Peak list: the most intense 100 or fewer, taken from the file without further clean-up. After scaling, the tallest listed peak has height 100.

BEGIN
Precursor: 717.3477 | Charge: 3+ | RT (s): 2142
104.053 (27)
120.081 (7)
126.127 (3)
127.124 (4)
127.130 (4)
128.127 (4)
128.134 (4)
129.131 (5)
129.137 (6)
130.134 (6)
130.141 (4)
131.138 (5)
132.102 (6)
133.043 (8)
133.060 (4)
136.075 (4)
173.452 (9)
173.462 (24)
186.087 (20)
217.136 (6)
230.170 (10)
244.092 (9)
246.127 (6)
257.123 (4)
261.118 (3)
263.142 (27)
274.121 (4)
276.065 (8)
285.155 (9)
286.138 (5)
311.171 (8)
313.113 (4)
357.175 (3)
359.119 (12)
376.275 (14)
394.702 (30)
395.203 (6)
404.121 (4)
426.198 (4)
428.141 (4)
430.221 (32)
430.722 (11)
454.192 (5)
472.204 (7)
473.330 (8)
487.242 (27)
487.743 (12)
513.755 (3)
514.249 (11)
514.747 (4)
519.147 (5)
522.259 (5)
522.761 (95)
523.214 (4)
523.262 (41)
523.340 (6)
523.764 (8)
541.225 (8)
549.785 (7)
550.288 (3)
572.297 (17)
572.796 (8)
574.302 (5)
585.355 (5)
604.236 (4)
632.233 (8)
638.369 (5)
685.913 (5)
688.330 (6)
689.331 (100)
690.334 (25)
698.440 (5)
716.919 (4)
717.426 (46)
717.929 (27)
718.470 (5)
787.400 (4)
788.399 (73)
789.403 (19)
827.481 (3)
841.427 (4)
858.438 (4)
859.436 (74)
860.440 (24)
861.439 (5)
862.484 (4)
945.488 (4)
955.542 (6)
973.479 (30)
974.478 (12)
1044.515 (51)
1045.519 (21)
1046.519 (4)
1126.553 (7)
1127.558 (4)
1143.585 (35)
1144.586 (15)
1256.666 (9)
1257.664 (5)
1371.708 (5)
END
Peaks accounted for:
* 132.10 = y1 +L
* 263.14 = y2 +M
* 574.30 = b4
* 689.33 = b5 +D
* 788.40 = b6 +V
* 859.44 = b7 +A
* 973.48 = b8 +N
* 1044.52 = b9 +A
* 1143.59 = b10 +V
* 1256.67 = b11 +L
* 841.43 = b7-H2O
* 1126.55 = b10-NH3
* 945.49 = a8
* 186.09 = AN internal
* 244.09 = DGA internal
* 246.13 = C[Carbamidomethyl]I-CO internal
* 257.12 = ANA internal
* 274.12 = C[Carbamidomethyl]I internal
* 276.07 = DC[Carbamidomethyl] internal
* 285.16 = VAN internal
* 286.14 = DVA internal
* 357.18 = LDGA internal
* 359.12 = DGAD internal
* 404.12 = GADC[Carbamidomethyl] internal
* 104.05 = imm(M)
* 133.04 = imm(C(cam))
* 230.17 = intact tag
* 126.13 = reporter ion
* 127.12 = reporter ion
* 127.13 = reporter ion
* 128.13 = reporter ion
* 128.13 = reporter ion
* 129.13 = reporter ion
* 129.14 = reporter ion
* 130.13 = reporter ion
* 130.14 = reporter ion
* 131.14 = reporter ion
* 690.33 = b5+i
* 789.40 = b6+i
* 860.44 = b7+i
* 861.44 = b7+2i
* 974.48 = b8+i
* 1045.52 = b9+i
* 1046.52 = b9+2i
* 1127.56 = b10-NH3+i
* 1144.59 = b10+i
* 1257.66 = b11+i
Match: [TMT6plex]-AEGSDVANAVLDGADC[Carbamidomethyl]IML
Confidence: near certain, 99%
Molecular formula: C86[13C]4H149N22[15N]O33S2; Monoisotopic mass: 2149.0234 Da; Precursor mass error: -1.0 ppm; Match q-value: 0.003; Precursor neutral mass: 2149.021 Da; Peptide ends: one end was not made by the enzyme; Stretches of unproven order: A1-S4, D12-I17

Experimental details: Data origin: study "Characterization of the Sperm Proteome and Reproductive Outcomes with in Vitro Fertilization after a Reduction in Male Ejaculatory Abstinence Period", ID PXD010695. The origin of the sample is Homo sapiens. Enzymatic digestion was performed using trypsin. Instrument: Orbitrap Fusion; fragmentation: HCD.